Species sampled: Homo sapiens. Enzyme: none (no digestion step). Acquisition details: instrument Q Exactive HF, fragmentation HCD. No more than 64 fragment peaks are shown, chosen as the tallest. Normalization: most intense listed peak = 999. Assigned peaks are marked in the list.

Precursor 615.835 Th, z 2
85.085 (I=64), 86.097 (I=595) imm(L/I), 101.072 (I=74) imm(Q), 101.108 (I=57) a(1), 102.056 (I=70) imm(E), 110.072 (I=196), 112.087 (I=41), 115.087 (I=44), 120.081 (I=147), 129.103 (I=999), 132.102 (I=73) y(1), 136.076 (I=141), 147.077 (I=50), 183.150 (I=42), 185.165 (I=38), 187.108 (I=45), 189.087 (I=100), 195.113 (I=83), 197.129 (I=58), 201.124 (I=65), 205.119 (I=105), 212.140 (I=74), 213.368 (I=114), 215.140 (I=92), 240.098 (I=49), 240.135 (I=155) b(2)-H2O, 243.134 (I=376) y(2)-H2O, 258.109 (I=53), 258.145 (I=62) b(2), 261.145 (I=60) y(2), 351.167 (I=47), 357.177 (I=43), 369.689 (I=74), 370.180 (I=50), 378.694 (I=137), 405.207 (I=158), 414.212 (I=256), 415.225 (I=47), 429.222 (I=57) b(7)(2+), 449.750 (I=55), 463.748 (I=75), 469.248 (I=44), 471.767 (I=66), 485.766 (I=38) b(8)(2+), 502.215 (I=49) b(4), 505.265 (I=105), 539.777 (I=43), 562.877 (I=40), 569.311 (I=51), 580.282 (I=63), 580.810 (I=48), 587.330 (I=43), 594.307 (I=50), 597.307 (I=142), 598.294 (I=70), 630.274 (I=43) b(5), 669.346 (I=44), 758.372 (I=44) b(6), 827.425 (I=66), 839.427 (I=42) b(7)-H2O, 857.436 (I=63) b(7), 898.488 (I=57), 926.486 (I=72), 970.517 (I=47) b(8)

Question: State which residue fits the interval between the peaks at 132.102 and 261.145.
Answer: A gap of 129.043 fits glutamate (E), residue mass 129.043.

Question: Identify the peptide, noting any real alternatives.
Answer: KEEDQKVIEL
Confidence in the match: firm, 99%

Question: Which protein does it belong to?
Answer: Myb-related protein B (MYBL2, P10244), residues 88 to 97.

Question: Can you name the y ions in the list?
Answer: y1 and y2.

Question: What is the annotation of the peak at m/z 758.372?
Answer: mz=758.372; ion=b(6); description=the first 6 residues (KEEDQK), charge 1+